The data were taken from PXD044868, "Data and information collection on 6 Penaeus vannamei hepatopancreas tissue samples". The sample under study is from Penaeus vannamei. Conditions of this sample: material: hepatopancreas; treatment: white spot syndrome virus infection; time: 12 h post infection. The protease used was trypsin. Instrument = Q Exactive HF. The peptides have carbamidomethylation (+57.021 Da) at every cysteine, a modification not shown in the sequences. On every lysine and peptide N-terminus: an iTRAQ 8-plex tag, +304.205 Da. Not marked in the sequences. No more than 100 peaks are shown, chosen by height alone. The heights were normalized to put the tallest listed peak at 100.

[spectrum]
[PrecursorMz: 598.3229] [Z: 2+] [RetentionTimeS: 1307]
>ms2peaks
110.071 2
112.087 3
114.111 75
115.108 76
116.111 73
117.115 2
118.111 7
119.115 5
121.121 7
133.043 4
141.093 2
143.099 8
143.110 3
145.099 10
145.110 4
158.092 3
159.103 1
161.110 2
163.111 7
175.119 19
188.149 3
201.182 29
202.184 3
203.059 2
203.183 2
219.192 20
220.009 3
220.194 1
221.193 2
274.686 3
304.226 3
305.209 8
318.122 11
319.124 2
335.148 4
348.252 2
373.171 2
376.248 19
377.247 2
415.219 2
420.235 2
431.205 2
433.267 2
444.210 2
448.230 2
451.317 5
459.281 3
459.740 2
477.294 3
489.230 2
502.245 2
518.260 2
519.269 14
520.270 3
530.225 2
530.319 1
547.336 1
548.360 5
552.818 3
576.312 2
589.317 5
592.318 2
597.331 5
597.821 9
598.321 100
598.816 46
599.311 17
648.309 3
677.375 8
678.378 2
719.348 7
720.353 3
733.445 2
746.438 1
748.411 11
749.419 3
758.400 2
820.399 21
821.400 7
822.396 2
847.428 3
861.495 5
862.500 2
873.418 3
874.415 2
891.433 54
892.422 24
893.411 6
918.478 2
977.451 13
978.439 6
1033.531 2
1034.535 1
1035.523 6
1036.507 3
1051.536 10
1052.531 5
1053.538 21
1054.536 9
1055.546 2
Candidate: ATAEAICR - 99%
Chemical formula: C42[13C]7H86N15[15N]O16S
Calculated monoisotopic mass: 1194.6334 Da
Order not shown by the fragments: none
Peaks accounted for: y1 = 175.119, y2 = 335.148, y3 = 448.230, y4 = 519.269, y5 = 648.309, y6 = 719.348, y7 = 820.399, b1 = 376.248, b2 = 477.294, b4 = 677.375, b5 = 748.411, b6 = 861.495, y1-NH3 = 158.092, y2-NH3 = 318.122, y3-NH3 = 431.205, y4-NH3 = 502.245, b2-H2O = 459.281, b3-H2O = 530.319, a1 = 348.252, precursor-H2O++ = 589.317, precursor++ = 598.321, int(TAEA) = 373.171, immonium R-NH3 = 112.087, immonium C(cam) = 133.043, intact tag = 305.209, reporter = 114.111, reporter = 115.108, reporter = 116.111, reporter = 117.115, reporter = 118.111, reporter = 119.115, reporter = 121.121, y2-NH3 isotope = 319.124, y4 isotope = 520.270, b4 isotope = 678.378, y6 isotope = 720.353, b5 isotope = 749.419, y7 isotope = 821.400, y7 2nd isotope = 822.396, b6 isotope = 862.500